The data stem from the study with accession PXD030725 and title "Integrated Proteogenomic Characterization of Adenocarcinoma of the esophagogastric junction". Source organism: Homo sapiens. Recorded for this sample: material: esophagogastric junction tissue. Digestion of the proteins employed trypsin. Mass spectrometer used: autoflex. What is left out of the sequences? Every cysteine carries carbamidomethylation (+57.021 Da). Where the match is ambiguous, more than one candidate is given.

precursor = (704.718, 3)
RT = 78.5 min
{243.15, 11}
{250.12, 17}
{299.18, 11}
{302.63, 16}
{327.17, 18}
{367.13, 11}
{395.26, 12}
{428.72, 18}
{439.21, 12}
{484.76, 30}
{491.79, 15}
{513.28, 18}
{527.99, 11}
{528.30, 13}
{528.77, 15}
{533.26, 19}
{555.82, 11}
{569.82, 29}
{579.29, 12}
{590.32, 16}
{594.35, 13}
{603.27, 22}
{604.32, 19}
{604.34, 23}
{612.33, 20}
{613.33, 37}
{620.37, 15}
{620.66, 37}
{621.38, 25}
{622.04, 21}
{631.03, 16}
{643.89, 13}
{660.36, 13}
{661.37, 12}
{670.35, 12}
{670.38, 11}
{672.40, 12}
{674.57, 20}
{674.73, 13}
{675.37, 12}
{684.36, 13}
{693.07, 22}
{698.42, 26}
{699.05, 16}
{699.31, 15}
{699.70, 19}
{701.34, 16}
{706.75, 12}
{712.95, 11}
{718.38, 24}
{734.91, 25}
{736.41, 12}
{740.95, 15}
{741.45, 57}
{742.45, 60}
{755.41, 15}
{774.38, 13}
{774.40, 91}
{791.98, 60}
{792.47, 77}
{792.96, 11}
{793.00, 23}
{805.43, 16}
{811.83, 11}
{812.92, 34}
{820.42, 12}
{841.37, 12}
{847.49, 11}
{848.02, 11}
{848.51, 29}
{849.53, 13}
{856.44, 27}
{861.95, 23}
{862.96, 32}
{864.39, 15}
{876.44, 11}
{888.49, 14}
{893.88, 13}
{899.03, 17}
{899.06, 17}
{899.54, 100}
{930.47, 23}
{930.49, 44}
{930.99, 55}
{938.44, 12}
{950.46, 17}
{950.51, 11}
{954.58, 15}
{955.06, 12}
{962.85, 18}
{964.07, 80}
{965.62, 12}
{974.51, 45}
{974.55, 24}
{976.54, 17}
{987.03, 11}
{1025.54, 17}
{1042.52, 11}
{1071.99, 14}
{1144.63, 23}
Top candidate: (+26.02)-ILHVDNHIGISIAGLTADAR
Conf.: 75%
Could also be: none of these - 25%
Marked peaks: y5 = 533.26, y8 = 774.40, y10 = 974.51, y12 = 1144.63, y17(2+) = 861.95, y18(2+) = 930.49, y19(2+) = 987.03, b5 = 604.34, b6 = 718.38, b8(2+) = 484.76, b9 = 1025.54, b9(2+) = 513.28, b10(2+) = 569.82, b11(2+) = 613.33, y13-H2O(2+) = 620.37, b8-H2O = 950.51, b11-H2O(2+) = 604.32, b12-NH3(2+) = 661.37, p-NH3(3+) = 699.05, y18(2+)+i = 930.99